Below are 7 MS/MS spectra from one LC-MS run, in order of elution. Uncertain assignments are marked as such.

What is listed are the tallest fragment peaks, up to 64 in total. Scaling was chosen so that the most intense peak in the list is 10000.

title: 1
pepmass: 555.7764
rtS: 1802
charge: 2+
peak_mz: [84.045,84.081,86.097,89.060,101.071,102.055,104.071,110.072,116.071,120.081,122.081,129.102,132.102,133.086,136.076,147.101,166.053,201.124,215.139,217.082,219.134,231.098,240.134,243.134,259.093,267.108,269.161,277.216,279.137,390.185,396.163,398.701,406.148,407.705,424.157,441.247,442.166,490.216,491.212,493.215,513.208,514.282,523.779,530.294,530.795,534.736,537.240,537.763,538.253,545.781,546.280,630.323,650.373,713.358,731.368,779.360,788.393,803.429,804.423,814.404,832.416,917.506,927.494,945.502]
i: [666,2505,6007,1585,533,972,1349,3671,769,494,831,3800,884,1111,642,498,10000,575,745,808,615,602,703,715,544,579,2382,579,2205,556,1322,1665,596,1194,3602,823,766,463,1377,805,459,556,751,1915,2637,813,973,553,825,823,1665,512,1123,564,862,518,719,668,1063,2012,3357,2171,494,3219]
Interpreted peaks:
ion	m/z
y1 +M[Oxidation]	166.05
y2 +I	279.14
y5 +GTT	538.25
b6	630.32
b7 +T	731.37
b8 +T	832.42
b9 +I	945.50
y2-CH4SO	215.14
b7-H2O	713.36
b8-H2O	814.40
b8-H2O^2+	407.71
b9-H2O	927.49
a8	804.42
a9	917.51
precursor-CH4SO^2+	523.78
immonium E-H2O	84.05
immonium L/I	86.10
immonium E	102.06
Sequences that fit:
  REVSTGTTIM[Oxidation] 99%
Share of listed intensity explained: 42%
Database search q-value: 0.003
Protein's organism: Homo sapiens

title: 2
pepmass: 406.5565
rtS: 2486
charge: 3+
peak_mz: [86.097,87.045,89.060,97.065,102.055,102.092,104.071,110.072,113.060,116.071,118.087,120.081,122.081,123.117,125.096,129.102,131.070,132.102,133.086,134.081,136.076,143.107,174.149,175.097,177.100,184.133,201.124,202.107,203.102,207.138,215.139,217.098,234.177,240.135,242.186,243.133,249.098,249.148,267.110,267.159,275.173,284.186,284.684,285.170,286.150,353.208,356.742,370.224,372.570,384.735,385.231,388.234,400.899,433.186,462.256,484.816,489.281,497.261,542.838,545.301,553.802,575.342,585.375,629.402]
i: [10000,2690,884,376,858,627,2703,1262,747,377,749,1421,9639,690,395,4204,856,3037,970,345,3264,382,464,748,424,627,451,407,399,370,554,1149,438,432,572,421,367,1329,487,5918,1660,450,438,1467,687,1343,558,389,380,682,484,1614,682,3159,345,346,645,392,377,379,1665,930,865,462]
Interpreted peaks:
ion	m/z
y1 +V	118.09
y4 +KSE	462.26
y5 +L	575.34
b2 +RE	286.15
b3 +M[Oxidation]	433.19
b3^2+	217.10
immonium L/I	86.10
immonium E	102.06
Sequences that fit:
  REM[Oxidation]PLLKSEV 95%
Share of listed intensity explained: 22%
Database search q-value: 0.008
Protein's organism: Homo sapiens

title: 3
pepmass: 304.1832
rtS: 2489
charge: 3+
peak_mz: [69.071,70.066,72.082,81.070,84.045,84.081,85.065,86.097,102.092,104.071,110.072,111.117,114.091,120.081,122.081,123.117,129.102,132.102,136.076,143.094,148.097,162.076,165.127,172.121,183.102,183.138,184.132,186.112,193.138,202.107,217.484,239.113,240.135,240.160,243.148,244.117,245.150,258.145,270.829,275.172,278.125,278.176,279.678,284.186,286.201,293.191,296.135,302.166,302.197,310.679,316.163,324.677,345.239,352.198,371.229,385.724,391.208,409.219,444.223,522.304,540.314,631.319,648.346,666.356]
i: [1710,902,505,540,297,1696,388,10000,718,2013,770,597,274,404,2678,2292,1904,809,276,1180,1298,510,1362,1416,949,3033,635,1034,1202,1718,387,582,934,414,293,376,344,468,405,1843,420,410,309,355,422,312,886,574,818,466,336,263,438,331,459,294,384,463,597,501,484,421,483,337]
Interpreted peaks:
ion	m/z
y1 +L	132.10
y5	540.31
b2 +KE	258.15
b3 +I	371.23
b6 +GTH	666.36
y1-H2O	114.09
y5-H2O	522.30
b2-H2O	240.14
b6-H2O	648.35
b6-H2O^2+	324.68
internal-GTH-H2O	278.13
internal-GTH	296.14
internal-THI	352.20
internal-IGTH	409.22
immonium E-H2O	84.05
immonium K-NH3	84.08
immonium L/I	86.10
immonium H	110.07
Sequences that fit:
  KEIGTHIL 98%
Share of listed intensity explained: 33%
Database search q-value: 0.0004
Protein's organism: Homo sapiens

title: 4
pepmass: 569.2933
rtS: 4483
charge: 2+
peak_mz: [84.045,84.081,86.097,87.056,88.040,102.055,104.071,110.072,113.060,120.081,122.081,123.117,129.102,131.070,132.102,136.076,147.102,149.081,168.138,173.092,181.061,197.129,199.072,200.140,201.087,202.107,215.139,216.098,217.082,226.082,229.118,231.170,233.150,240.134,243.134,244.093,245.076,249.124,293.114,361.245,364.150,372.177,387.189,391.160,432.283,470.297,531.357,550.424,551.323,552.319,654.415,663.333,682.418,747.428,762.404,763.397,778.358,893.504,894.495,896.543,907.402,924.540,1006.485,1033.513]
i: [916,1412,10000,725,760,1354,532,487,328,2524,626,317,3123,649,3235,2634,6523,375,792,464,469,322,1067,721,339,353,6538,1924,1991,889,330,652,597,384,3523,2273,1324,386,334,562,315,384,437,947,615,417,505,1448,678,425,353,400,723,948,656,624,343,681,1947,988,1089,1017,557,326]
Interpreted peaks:
ion	m/z
y1 +L	132.10
y2 +T	233.15
y3 +K	361.25
y4 +A	432.28
y5 +V	531.36
y7 +SE	747.43
y8 +F	894.50
b2 +NE	244.09
b3 +F	391.16
b9	1006.49
y2-H2O	215.14
b2-H2O	226.08
a1	87.06
a2	216.10
internal-SE-H2O	199.07
internal-AK	200.14
internal-SE	217.08
internal-EV	229.12
internal-EFS	364.15
internal-SEVA	387.19
immonium E-H2O	84.05
immonium K-NH3	84.08
immonium L/I	86.10
immonium E	102.06
immonium F	120.08
Sequences that fit:
  NEFSEVAKTL 99%
Share of listed intensity explained: 54%
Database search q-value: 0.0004
Protein's organism: Homo sapiens

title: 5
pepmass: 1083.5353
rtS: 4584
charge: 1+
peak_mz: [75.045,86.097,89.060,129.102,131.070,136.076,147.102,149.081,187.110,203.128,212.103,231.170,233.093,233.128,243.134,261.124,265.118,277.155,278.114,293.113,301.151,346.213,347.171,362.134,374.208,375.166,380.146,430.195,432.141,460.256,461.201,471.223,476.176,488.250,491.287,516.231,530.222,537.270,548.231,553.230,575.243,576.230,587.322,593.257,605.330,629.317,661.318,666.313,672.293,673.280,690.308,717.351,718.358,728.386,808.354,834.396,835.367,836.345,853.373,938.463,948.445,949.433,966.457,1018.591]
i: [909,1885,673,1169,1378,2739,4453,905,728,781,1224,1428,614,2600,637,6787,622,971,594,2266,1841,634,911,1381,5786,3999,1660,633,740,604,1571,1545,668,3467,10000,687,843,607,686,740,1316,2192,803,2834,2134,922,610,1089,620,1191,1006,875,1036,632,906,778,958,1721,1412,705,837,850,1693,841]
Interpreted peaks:
ion	m/z
y2 +IV	231.17
y4 +PY	491.29
y5 +N	605.33
b2 +YE	293.11
b3 +S	380.15
b5 +VN	593.26
b6 +P	690.31
b7 +Y	853.37
b8 +I	966.46
b4-H2O	461.20
b5-H2O	575.24
b5-NH3	576.23
b6-H2O	672.29
b6-NH3	673.28
b7-H2O	835.37
b7-NH3	836.35
b8-H2O	948.45
b8-NH3	949.43
a2	265.12
a8	938.46
internal-SV	187.11
internal-NP	212.10
internal-PY-CO	233.13
internal-PY	261.12
internal-YI	277.16
internal-SVN	301.15
internal-PYI	374.21
internal-NPY	375.17
internal-ESVN	430.20
internal-NPYI	488.25
immonium L/I	86.10
immonium Y	136.08
Sequences that fit:
  YESVNPYIV 99%
Share of listed intensity explained: 69%
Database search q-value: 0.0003
Protein's organism: Homo sapiens

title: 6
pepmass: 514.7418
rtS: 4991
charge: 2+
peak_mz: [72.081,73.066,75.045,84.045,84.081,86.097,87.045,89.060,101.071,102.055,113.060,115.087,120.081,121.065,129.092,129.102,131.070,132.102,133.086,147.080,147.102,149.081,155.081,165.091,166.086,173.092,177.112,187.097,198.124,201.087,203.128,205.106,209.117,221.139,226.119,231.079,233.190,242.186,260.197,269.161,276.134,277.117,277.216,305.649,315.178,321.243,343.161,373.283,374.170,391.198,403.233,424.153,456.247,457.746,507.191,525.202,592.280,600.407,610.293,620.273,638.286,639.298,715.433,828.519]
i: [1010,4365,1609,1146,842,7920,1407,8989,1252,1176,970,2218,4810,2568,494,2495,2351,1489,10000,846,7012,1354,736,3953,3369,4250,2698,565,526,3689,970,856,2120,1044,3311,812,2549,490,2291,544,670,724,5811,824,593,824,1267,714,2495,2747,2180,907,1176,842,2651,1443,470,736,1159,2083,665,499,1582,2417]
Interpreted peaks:
ion	m/z
y1 +F	166.09
y3 +PQ	391.20
b2 +FE	277.12
b3 +M[Oxidation]	424.15
b4 +T	525.20
b5 +I	638.29
y2-H2O	276.13
y3-NH3	374.17
b4-H2O	507.19
b5-H2O	620.27
a5	610.29
immonium E-H2O	84.05
immonium L/I	86.10
immonium Q	101.07
immonium E	102.06
immonium F	120.08
Sequences that fit:
  FEM[Oxidation]TIPQF 98%
Share of listed intensity explained: 26%
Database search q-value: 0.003
Protein's organism: Homo sapiens

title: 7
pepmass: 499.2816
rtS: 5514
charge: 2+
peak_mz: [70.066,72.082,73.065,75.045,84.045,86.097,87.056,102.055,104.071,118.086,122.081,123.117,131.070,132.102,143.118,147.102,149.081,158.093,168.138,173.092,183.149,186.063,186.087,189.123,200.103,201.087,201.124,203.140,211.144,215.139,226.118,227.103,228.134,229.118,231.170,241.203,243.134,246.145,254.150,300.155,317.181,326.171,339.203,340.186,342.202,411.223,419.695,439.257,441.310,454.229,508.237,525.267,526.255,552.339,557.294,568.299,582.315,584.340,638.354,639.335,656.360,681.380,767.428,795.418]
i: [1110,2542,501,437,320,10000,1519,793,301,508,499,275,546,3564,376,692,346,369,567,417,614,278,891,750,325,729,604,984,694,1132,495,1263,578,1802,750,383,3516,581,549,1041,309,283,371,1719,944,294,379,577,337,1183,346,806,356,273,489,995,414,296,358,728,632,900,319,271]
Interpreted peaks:
ion	m/z
y1 +L	132.10
y2 +N	246.15
y3 +A	317.18
y6 +PIE	656.36
b2 +VE	229.12
b3 +L	342.20
b4 +P	439.26
b5 +I	552.34
b6 +E	681.38
y2-H2O	228.13
y3-NH3	300.16
y6-H2O	638.35
y6-NH3	639.34
a2	201.12
internal-AN-CO	158.09
internal-EA-CO	173.09
internal-LP-CO	183.15
internal-AN	186.09
internal-EA	201.09
internal-LP	211.14
internal-EL-CO	215.14
internal-EL	243.13
internal-ELP	340.19
internal-PIEA	411.22
internal-PIEAN	525.27
immonium P	70.07
immonium V	72.08
immonium E-H2O	84.05
immonium L/I	86.10
immonium N	87.06
immonium E	102.06
Sequences that fit:
  VELPIEANL 65%
  LEVPEINAL 30%

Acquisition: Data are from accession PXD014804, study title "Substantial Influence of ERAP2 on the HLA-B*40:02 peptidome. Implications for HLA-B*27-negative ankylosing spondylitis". This one is from Homo sapiens. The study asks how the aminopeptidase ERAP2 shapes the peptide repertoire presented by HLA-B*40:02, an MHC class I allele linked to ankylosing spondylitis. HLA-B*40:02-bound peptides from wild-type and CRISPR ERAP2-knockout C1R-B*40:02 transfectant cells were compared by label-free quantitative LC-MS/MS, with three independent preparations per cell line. Conditions of this sample: strain: HMy2.C1R transfected with HLA-B*40:02; material: B lymphoblastoid cells; extract: HLA class I-bound peptides (W6/32 immunoaffinity, acid elution). Note that the peptides were measured with no protease digestion. The measurements used Q Exactive as the mass spectrometer and HCD for fragmentation.